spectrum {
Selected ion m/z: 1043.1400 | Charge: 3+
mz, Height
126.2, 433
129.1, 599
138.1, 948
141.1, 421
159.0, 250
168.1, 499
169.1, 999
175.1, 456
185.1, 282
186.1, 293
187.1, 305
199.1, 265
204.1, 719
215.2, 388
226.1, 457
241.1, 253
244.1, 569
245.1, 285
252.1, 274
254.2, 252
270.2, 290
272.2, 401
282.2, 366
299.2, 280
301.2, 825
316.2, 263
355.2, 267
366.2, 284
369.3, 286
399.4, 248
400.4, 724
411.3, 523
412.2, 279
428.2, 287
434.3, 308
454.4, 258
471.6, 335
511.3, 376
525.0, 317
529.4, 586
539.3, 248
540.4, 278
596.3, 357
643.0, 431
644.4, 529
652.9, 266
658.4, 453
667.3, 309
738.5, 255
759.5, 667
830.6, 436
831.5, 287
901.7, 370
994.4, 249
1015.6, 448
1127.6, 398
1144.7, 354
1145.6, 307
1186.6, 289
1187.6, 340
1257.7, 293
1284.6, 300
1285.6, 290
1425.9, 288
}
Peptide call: ASLKEDST[+79.9663]QEDVTSMPALENAATEEVGPK [55%] or ASLKEDS[+79.9663]TQEDVTSMPALENAATEEVGPK [40%]
Species: Mus musculus
Precursor neutral mass: 3126.398 Da
Assigned peaks, assuming the first:
159.0: b2
244.1: y2 or a3
254.2: b3-H2O
272.2: b3
301.2: y3
366.2: b7^2+
400.4: y4 or b4
511.3: b5-H2O or y5-H2O
529.4: y5 or b5
643.0: b11^2+
644.4: b6
658.4: y6
759.5: y7
830.6: y8
831.5: y8 13C
901.7: y9
1015.6: y10
1144.7: y11
1145.6: y11 13C
1186.6: b11-H3PO4 or b23-H3PO4^2+
1257.7: y12
1284.6: b11
1285.6: b11 13C
1425.9: y14

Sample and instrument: The analysed material came from Mus musculus. Instrument for these spectra: Orbitrap Fusion Lumos. Fragments were measured at unit resolution, so match them within 0.5 m/z.